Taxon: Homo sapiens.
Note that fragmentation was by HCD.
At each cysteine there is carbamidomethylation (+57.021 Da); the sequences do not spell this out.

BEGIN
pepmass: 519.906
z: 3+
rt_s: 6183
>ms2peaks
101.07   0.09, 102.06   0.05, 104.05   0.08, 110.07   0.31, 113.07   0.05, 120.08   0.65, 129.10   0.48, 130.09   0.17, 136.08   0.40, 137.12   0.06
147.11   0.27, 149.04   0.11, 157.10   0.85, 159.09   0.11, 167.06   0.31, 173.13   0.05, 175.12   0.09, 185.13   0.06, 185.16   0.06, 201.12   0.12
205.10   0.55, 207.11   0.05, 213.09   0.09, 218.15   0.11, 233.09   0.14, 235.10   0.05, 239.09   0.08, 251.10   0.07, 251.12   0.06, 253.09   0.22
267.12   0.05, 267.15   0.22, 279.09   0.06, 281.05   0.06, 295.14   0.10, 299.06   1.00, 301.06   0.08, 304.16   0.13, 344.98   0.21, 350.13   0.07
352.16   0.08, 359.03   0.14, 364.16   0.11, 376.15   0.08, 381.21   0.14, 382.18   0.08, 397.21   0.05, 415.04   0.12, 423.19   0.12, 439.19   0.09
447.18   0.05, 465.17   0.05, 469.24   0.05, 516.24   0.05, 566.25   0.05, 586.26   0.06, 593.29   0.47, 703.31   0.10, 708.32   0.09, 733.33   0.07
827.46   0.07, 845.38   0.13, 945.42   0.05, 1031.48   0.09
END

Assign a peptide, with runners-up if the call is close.
TMFFSVHDPDYAK
Probability correct: 99%

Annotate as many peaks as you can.
imm M 104.05
imm H 110.07
imm F 120.08
y1-H2O 129.10
y1-NH3 130.09
imm Y 136.08
y1 147.11
y2-NH3 201.12
a2 205.10
y2 218.15
b2 233.09
int DYA 350.13
int VHD 352.16
int FFS-H2O 364.16
int PDY 376.15
y3 381.21
int FFS 382.18
y7^2+ 423.19
int SVHD 439.19
int PDYA 447.18
y9^2+ 516.24
y5 593.29
y6 708.32
y7 845.38
y9 1031.48

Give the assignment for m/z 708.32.
The annotation at m/z 708.32 is y6, which stands for the last 6 residues (DPDYAK), charge 1+.

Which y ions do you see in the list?
y1, y2, y3, y5, y6, y7 and y9.

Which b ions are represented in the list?
b2.